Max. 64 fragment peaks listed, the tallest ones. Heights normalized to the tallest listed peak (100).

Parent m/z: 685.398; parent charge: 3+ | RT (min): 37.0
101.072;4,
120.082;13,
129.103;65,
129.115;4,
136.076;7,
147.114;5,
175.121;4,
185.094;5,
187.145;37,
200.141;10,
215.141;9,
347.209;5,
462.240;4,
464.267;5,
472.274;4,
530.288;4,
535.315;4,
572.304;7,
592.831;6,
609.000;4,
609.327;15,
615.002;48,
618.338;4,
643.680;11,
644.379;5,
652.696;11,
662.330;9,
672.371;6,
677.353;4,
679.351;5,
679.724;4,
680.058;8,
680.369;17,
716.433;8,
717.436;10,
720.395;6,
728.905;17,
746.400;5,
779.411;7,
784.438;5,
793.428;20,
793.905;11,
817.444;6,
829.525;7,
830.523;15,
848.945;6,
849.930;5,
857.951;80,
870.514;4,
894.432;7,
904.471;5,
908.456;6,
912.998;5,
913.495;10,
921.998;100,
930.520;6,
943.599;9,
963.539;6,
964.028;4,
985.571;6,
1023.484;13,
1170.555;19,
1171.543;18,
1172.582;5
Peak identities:
- y1+ +R, 175.121
- y5+, 644.379
- y8+ +DLL, 985.571
- y17++, 963.539
- b2+ +KA, 200.141
- b10++, 535.315
- b11++ +D, 592.831
- precursor-NH3+++, 679.724
- imm. R, 129.115
- precursor-NH3+++ 13C, 680.058
Possible peptides:
1. KAAIRNESAKDLLNLLER (strong, 90%)
Chemical formula: C88H156N28O28
Theoretical neutral mass: 2053.1644 Da
Bonds covered: 6 of 17
Source protein: Sulfite reductase (NADPH) (DEACI_0668, A0A8S0W6P1)
Species: Acididesulfobacillus acetoxydans
Neutral mass: 2053.172 Da
Residues the ladder does not order: A3-K10, N14-E17
Likely co-fragmented peptide: AKFDETVDAAFR (2+, m/z 685.34): b3+ 347.209, b4+ 462.240, y4+ 464.267, y7+ 779.411, y8+ 908.456, y9+ 1023.484, y10+ 1170.555

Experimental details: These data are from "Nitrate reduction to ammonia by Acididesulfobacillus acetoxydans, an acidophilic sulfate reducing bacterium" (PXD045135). Organism of origin: Acididesulfobacillus acetoxydans. Sample conditions: strain: DSM 29876; material: cells; medium: anoxic basal medium with glycerol and yeast extract; time: mid-exponential phase; treatment: sulfate as electron acceptor (20 mM sulfate). Enzyme: trypsin. MS2 spectra: HCD, acquired on Orbitrap Exploris 480.